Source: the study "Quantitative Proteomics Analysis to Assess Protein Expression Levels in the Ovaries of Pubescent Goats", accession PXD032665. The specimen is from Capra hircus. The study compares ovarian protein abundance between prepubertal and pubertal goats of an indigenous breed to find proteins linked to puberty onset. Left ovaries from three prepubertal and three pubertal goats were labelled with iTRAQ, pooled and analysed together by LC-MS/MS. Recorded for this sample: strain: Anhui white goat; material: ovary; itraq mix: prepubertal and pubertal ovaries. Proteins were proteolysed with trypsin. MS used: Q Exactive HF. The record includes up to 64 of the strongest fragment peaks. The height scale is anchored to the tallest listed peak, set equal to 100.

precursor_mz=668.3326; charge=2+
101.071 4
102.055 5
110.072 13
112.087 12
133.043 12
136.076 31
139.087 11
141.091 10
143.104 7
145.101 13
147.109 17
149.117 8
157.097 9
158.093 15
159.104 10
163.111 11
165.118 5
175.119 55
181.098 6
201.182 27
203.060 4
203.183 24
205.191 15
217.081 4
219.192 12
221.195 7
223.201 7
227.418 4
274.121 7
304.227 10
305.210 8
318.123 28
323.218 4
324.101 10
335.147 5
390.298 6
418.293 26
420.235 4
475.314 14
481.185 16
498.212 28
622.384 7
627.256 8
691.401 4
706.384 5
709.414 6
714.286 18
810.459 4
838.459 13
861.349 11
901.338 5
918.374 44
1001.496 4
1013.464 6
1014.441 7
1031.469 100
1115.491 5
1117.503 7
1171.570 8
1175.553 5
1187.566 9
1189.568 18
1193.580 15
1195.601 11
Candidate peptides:
- [+304.2054]-LGFSEYC[+57.0215]R (prob. 99%)
Elemental formula: C52[13C]7H90N15[15N]O17S | Mass error: -6.7 ppm | Matched intensity: 47% | Bonds covered: 7 of 7 | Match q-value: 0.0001 | Measured neutral mass: 1334.651 Da | Stretches of unproven order: none
Annotation: immonium E (102.06); immonium R-NH3 (112.09); immonium C(cam) (133.04); immonium Y (136.08); y1-NH3 (158.09); y1 (175.12); int SE (217.08); whole tag (305.21); y2-NH3 (318.12); int YC[+57.0215] (324.10); y2 (335.15); a1 (390.30); b1 (418.29); b2 (475.31); y3-NH3 (481.19); y3 (498.21); b3 (622.38); y4 (627.26); b4-H2O (691.40); b4 (709.41); y5 (714.29); a5 (810.46); b5 (838.46); y6 (861.35); y7-NH3 (901.34); y7 (918.37)